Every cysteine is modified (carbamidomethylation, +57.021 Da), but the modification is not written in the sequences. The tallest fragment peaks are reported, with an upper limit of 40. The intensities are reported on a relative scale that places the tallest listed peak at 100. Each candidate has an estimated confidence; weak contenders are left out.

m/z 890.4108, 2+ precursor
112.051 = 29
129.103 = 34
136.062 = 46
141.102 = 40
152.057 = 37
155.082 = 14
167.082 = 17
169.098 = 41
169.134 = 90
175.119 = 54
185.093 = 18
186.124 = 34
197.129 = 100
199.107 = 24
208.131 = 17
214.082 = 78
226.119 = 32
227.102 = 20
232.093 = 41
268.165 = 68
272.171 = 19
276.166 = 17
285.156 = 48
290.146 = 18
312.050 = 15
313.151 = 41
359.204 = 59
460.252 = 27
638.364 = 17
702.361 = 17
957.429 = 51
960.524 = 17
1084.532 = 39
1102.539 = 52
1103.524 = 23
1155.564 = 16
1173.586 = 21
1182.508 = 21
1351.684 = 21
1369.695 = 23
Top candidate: SGSVPVAPELT(+79.97)SDTPSR
Conf.: 45%
Could also be: SGSVPVAPELTS(+79.97)DTPSR, probability 40%
Too few site-determining ions to place the modification firmly.
Protein: SAP domain-containing protein (NCU07731, Q7S8Q9)
Organism: Neurospora crassa
Neutral mass: 1778.807 Da
Assigned peaks (top candidate):
mz,ion
175.119,y1
214.082,b3-18
232.093,b3
268.165,int PVA
313.151,b4-18
359.204,y3
460.252,y4
1084.532,y10-98
1155.564,y11-98
1182.508,y10
1351.684,y13-98

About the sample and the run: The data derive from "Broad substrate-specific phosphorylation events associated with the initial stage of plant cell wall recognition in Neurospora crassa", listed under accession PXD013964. The sample comes from Neurospora crassa. Protein cleavage by trypsin. Which instrument? Q Exactive.